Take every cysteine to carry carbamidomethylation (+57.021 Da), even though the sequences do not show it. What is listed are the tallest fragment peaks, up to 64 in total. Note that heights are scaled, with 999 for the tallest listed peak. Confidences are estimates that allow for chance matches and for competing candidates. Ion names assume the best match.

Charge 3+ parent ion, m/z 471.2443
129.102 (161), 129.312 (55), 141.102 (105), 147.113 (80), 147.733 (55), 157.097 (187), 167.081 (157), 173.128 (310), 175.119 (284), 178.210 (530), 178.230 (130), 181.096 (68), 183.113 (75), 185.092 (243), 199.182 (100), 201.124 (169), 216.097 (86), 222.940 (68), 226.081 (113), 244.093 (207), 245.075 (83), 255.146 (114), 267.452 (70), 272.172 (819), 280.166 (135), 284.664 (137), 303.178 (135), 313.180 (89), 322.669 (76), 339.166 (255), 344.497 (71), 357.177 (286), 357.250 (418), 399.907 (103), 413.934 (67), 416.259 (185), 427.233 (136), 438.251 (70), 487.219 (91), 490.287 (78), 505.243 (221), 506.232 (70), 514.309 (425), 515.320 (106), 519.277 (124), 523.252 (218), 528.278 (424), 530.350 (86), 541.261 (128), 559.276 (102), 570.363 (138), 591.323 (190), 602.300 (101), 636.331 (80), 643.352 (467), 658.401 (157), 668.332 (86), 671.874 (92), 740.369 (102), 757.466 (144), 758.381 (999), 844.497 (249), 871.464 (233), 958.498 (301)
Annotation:
* 175.12 = y1
* 272.17 = y2
* 514.31 = y3
* 643.35 = y4
* 758.38 = y5
* 871.46 = y6
* 958.50 = y7
* 528.28 = y8^2
* 244.09 = b2
* 357.18 = b3
* 541.26 = b5
* 255.15 = y2-NH3
* 740.37 = y5-H2O
* 427.23 = y6-H2O^2
* 519.28 = y8-H2O^2
* 226.08 = b2-H2O
* 339.17 = b3-H2O
* 523.25 = b5-H2O
* 636.33 = b6-H2O
* 216.10 = a2
* 157.10 = internal PS-CO
* 167.08 = internal PS-H2O
* 173.13 = internal SL-CO
* 183.11 = internal SL-H2O
* 185.09 = internal PS
* 201.12 = internal SL
* 245.08 = internal DE
Possible peptides:
1) QDLPSLDEK[+114.0429]PR, high, 99%
Mods: a diglycine remnant of ubiquitin on K9; Chemical formula: C59H98N18O22; Precursor mass error: +0.5 ppm; Intensity explained: 59%; Bonds covered: 9 of 10; Protein: Heat shock protein 105 kDa (HSPH1, Q92598); Species: Homo sapiens; Residues the ladder does not order: Q1-D2

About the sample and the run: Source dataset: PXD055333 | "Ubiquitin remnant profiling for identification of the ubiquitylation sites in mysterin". In terms of species, the sample is from Homo sapiens. Sample conditions: strain: HEK293T; material: cells; genotype: mysterin RING finger mutant (H4014N) overexpression; extract: K-ε-GG ubiquitin remnant peptide enrichment. The protease used was trypsin. Instrument: Orbitrap Fusion Lumos, HCD.